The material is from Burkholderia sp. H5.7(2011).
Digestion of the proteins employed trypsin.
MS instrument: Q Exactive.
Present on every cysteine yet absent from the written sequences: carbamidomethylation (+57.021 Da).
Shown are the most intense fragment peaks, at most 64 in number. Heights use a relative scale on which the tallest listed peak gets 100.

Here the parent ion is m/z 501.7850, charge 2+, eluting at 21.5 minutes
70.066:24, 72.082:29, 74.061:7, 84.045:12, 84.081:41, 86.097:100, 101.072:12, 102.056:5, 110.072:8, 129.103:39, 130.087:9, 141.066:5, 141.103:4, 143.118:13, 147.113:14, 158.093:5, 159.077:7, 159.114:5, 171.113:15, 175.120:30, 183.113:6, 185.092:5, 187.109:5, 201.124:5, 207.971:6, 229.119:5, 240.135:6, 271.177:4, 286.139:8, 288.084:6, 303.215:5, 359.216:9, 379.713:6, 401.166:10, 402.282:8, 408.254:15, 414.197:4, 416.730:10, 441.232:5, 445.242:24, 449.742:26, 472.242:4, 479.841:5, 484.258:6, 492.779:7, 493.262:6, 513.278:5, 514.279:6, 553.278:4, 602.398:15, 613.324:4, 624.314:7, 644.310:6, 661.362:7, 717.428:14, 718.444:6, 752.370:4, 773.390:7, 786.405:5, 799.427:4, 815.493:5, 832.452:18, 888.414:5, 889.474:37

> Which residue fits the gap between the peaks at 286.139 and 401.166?
The separation is 115.027, consistent with aspartate (D) at residue mass 115.027.

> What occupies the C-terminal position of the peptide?
R, that is, arginine.

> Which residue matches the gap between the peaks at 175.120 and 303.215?
The distance between the peaks is 128.095, which fits the residue mass of lysine (K), 128.095.

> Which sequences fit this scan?
LGDDVTVKR (0.99)

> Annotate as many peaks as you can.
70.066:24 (n/a), 72.082:29 (V immonium), 74.061:7 (T immonium), 84.045:12 (n/a), 84.081:41 (K-NH3 immonium), 86.097:100 (L/I immonium), 101.072:12 (n/a), 102.056:5 (n/a), 110.072:8 (n/a), 129.103:39 (n/a), 130.087:9 (n/a), 141.066:5 (n/a), 141.103:4 (n/a), 143.118:13 (a2), 147.113:14 (n/a), 158.093:5 (y1-NH3), 159.077:7 (n/a), 159.114:5 (n/a), 171.113:15 (b2), 175.120:30 (y1), 183.113:6 (int(VT-H2O)), 185.092:5 (n/a), 187.109:5 (n/a), 201.124:5 (int(VT)), 207.971:6 (n/a), 229.119:5 (n/a), 240.135:6 (n/a), 271.177:4 (n/a), 286.139:8 (b3), 288.084:6 (int(GDD)), 303.215:5 (y2), 359.216:9 (y6^2), 379.713:6 (n/a), 401.166:10 (b4), 402.282:8 (y3), 408.254:15 (n/a), 414.197:4 (n/a), 416.730:10 (y7^2), 441.232:5 (n/a), 445.242:24 (y8^2), 449.742:26 (n/a), 472.242:4 (n/a), 479.841:5 (n/a), 484.258:6 (n/a), 492.779:7 (parent-H2O^2), 493.262:6 (n/a), 513.278:5 (n/a), 514.279:6 (n/a), 553.278:4 (n/a), 602.398:15 (y5), 613.324:4 (n/a), 624.314:7 (n/a), 644.310:6 (n/a), 661.362:7 (n/a), 717.428:14 (y6), 718.444:6 (n/a), 752.370:4 (n/a), 773.390:7 (n/a), 786.405:5 (n/a), 799.427:4 (n/a), 815.493:5 (n/a), 832.452:18 (y7), 888.414:5 (n/a), 889.474:37 (y8)

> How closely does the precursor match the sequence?
The error is +4.9 ppm relative to the theoretical m/z of 501.7826.

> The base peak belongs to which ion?
The peak at m/z 86.097 belongs to L/I immonium, i.e. the immonium ion of leucine or isoleucine.

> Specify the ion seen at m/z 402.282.
m/z 402.282: y3, the last 3 residues (VKR), charge 1+.